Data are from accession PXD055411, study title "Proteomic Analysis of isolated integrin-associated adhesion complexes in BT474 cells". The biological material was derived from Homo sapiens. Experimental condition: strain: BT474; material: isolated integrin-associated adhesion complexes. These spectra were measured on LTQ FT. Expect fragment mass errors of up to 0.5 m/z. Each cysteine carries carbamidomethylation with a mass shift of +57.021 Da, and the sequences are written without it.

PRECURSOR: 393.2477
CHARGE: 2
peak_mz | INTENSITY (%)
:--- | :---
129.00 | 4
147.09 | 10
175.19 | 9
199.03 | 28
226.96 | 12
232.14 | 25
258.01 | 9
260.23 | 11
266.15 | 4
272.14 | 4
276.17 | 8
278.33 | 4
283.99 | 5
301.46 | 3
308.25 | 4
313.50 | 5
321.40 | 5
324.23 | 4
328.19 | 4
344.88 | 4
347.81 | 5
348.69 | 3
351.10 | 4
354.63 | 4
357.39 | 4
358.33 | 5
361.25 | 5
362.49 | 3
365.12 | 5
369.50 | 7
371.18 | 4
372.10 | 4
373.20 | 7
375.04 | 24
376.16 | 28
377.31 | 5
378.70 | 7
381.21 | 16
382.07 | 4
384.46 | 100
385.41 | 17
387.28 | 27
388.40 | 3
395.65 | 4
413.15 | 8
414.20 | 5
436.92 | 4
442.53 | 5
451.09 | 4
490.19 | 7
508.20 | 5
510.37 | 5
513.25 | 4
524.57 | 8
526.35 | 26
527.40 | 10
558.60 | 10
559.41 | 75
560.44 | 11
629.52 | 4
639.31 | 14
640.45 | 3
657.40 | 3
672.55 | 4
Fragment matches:
384.46  precursor-H2O++
559.41  y5+
199.03  a2+
526.35  b5+
639.31  b6+
226.96  b2+
560.44  y5+ iso1
260.23  y2+
527.40  b5+ iso1
147.09  y1+
508.20  b5-H2O+
672.55  y6+
324.23  b3-NH3+
640.45  b6+ iso1
Matches:
1. LINNAIK | possible
Precursor neutral mass: 784.481 Da